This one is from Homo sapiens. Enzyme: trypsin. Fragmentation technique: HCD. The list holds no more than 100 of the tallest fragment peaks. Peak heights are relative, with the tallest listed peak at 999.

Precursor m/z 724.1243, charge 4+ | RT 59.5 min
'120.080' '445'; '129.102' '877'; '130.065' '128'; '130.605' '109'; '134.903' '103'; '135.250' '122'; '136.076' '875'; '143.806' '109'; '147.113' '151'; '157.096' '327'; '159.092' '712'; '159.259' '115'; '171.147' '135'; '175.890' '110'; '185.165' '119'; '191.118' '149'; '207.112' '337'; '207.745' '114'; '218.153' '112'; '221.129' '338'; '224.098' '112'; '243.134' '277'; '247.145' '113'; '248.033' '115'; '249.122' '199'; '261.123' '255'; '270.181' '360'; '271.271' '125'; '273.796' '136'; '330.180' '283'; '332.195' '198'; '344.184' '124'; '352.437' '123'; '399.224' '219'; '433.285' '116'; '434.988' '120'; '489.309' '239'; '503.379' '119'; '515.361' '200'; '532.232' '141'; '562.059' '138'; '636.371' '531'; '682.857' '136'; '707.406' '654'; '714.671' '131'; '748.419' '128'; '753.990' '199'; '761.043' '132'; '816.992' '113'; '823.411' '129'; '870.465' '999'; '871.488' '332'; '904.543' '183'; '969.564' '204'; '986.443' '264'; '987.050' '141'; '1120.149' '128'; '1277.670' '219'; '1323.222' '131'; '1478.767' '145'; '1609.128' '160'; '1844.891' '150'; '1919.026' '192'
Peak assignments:
y1 +K 147.113
y4 +LQT 489.309
y5 +F 636.371
y6 +A 707.406
y7 +Y 870.465
b2 +GV 157.096
b3 +L 270.181
b4 +E 399.224
b15-H2O 2+ 823.411
a2 129.102
int TF-CO 221.129
int LE 243.134
int TF 249.122
int PY 261.123
int AFL 332.195
int LET 344.184
immonium F 120.080
immonium Y 136.076
immonium W 159.092
Call: GVLETFSGTETNKIWPYVYAFLQTK picked at isotope +1 (confidence 0.75) or GVLETFSGTETN[Deamidated]KIWPYVYAFLQTK (confidence 0.10)
A deamidated peptide is hard to tell from a heavier isotope of the unmodified one.
Neutral mass: 2892.468 Da (M+1 peak)